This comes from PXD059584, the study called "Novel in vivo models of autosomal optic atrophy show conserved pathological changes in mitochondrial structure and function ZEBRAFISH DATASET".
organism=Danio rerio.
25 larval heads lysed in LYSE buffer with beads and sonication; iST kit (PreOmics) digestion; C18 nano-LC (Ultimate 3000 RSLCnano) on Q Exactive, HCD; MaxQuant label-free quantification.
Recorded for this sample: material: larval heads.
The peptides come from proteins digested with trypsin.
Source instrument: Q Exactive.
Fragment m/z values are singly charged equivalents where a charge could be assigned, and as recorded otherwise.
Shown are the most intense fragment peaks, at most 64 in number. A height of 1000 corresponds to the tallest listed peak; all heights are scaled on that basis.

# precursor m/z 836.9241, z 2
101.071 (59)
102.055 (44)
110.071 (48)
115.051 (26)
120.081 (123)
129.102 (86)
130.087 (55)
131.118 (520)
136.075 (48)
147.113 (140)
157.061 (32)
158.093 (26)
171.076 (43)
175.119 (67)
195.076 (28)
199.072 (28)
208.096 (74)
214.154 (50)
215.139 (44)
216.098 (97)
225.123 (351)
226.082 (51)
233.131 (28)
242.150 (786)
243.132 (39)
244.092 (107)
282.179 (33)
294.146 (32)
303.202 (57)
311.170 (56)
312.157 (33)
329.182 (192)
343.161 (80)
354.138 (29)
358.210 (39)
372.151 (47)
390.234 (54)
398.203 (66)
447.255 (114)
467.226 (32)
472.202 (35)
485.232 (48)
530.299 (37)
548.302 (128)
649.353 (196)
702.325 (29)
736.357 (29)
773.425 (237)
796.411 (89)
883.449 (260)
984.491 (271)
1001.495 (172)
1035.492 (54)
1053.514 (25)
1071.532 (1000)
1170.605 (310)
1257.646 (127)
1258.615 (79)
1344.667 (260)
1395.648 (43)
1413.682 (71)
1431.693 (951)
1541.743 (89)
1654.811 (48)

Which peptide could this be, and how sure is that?
LQSSSVSTSFTTGSGVK
How sure: confident, 99%

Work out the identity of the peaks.
y11 at 1071.532, y15 at 1431.693, b2 at 242.150, b2-NH3 at 225.123, y12 at 1170.605, y10 at 984.491, y9 at 883.449, y14 at 1344.667, y7 at 649.353, b3 at 329.182, y1 at 147.113, y6 at 548.302, y13 at 1257.646, F immonium at 120.081, y5 at 447.255, int(QS) at 216.098, y16-H2O at 1541.743, y8 at 796.411, y1-H2O at 129.102, y15-H2O at 1413.682, b4-H2O at 398.203, Q immonium at 101.071, y3 at 303.202, b3-H2O at 311.170, y1-NH3 at 130.087, y4 at 390.234, a2 at 214.154, b5-H2O at 485.232, y6-H2O at 530.299, b3-NH3 at 312.157, y11-H2O at 1053.514

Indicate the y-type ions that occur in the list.
y1, y3, y4, y5, y6, y7, y8, y9, y10, y11, y12, y13, y14 and y15.